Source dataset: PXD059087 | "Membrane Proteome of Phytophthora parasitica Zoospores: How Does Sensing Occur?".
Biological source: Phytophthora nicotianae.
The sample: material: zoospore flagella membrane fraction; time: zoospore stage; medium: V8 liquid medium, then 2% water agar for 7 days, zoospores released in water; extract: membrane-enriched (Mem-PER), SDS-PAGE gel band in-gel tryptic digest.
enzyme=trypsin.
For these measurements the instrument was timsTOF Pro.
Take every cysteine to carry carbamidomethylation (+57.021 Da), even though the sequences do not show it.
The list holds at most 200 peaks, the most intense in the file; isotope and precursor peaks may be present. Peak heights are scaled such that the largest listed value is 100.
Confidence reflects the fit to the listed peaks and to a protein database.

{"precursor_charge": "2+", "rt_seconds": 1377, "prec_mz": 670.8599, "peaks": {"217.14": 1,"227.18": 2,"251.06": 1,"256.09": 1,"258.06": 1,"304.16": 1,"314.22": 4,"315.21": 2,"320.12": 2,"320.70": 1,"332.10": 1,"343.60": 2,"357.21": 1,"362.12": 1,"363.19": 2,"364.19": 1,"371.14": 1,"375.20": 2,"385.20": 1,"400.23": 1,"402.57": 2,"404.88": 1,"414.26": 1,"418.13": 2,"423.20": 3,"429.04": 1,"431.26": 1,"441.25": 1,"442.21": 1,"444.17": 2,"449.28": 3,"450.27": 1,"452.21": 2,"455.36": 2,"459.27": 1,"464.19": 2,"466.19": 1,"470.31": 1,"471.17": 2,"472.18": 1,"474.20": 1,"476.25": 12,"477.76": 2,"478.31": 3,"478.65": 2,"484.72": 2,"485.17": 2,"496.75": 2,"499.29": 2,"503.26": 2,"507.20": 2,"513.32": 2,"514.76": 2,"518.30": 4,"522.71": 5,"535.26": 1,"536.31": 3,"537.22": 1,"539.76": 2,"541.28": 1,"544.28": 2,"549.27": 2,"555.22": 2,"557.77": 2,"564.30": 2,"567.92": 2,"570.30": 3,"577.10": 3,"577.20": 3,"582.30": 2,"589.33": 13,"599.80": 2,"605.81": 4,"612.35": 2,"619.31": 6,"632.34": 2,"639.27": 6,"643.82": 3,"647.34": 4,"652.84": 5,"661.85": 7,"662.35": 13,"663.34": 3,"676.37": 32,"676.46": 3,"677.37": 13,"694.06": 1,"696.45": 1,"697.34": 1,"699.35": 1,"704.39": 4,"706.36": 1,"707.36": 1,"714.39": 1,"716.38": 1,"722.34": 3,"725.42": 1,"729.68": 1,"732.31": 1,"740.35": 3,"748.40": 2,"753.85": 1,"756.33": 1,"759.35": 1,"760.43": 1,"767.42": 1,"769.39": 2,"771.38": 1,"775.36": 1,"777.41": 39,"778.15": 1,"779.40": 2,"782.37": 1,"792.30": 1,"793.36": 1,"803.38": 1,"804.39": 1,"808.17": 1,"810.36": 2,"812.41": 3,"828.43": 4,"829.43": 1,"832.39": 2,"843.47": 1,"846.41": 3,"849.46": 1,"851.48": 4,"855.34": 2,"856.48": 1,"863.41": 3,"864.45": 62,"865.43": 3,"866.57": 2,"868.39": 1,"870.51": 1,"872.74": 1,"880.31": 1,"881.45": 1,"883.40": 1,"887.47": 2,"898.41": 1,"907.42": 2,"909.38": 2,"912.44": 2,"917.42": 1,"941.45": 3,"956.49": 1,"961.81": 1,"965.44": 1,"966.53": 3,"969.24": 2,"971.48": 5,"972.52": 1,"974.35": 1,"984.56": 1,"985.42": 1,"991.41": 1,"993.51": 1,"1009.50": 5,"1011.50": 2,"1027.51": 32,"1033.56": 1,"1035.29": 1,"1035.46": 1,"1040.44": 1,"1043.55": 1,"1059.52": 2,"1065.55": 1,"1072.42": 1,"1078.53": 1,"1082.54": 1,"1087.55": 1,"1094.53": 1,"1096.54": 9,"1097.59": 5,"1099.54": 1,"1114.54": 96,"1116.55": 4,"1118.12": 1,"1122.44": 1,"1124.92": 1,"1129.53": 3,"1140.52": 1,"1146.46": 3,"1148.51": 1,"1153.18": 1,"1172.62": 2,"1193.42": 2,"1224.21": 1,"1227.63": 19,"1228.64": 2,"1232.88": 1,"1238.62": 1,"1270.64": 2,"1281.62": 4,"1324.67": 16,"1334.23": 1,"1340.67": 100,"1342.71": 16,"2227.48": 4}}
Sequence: LLSYSTSITAER
How sure: secure, 99%
Mods: none; Molecular formula: C58H97N15O21; Calculated mass: 1339.6983 Da; Precursor error: +5.1 ppm; Matched intensity: 47%; Backbone bonds with an ion: 10 of 11
Ion assignments:
1114.54 → y10
864.45 → y8
777.41 → y7
1027.51 → y9
676.37 → y6
1227.63 → y11
677.37 → y6 M+1
662.35 → precursor-NH3++
589.33 → y5
476.25 → y4
1096.54 → y10-H2O
661.85 → precursor-H2O++
1009.50 → y9-H2O
647.34 → b6-H2O
605.81 → y11-NH3++
536.31 → a5
966.53 → b9
375.20 → y3
1228.64 → y11 M+1
557.77 → y10++
564.30 → b5
549.27 → y10-NH3++
459.27 → b4-H2O
304.16 → y2
364.19 → int. LSY